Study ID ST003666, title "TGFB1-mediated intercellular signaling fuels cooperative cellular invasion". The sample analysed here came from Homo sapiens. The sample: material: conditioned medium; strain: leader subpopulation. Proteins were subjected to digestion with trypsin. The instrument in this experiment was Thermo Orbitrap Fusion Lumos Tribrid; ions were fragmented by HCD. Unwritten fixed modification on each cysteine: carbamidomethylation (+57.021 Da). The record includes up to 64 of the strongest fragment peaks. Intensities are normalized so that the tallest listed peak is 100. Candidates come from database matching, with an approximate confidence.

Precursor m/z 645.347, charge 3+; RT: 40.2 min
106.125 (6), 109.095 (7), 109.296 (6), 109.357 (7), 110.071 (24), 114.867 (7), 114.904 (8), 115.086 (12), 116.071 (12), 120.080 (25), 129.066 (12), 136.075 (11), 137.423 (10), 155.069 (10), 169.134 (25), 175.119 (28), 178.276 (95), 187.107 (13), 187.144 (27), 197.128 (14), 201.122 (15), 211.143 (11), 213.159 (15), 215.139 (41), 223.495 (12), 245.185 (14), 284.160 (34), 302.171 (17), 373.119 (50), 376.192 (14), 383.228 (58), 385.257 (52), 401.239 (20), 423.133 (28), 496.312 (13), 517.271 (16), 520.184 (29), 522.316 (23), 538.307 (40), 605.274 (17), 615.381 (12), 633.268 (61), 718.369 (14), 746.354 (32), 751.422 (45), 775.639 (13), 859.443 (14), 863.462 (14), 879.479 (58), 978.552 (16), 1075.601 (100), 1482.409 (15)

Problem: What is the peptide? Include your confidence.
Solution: IPCDFLIPVQTQHPIR (confident)

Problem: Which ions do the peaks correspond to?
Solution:
110.071,immonium H
120.080,immonium F
169.134,internal-PV-CO
175.119,y1
197.128,internal-PV
211.143,b2
373.119,internal-PCD
385.257,y3
423.133,internal-CDF
520.184,internal-PCDF
522.316,y4
538.307,y9^2+
605.274,a5
633.268,b5
746.354,b6
751.422,y6
859.443,b7
879.479,y7
978.552,y8
1075.601,y9

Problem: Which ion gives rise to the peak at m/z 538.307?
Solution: The peak at m/z 538.307 belongs to y9^2+, i.e. the last 9 residues (PVQTQHPIR), charge 2+.